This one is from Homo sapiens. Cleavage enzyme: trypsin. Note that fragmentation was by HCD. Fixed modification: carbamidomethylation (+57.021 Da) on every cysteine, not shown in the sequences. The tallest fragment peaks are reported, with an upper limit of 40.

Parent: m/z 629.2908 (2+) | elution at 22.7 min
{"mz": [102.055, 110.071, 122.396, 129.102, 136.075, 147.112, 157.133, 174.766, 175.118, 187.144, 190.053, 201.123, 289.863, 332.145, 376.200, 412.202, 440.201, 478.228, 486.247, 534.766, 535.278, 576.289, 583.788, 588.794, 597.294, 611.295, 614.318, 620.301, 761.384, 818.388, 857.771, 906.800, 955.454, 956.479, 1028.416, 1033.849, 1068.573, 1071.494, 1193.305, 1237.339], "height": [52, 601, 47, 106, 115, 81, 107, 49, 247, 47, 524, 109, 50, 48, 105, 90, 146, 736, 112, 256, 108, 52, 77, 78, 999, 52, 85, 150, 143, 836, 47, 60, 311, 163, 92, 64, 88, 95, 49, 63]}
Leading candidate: (+42.01)-M(+15.99)IHGFQSSHR - 99%
Mods: acetylation on the N-terminus and oxidation on M1 | Calculated mass: 1256.5720 Da | Mass error: -4.0 ppm | Explained intensity: 71% | Bonds covered: 6 of 9 | Protein: TIP41-like protein (TIPRL, O75663) | Taxon: Homo sapiens | Residues the ladder does not order: F5-Q6, S7-H9
Fragment matches: 110.071 immonium H | 175.118 y1 | 190.053 b1 | 376.200 b3-CH4SO | 412.202 a3 | 440.201 b3 | 478.228 y8++ | 486.247 y4 | 534.766 y9++ | 597.294 prec-CH4SO++ | 761.384 y6 | 818.388 y7 | 955.454 y8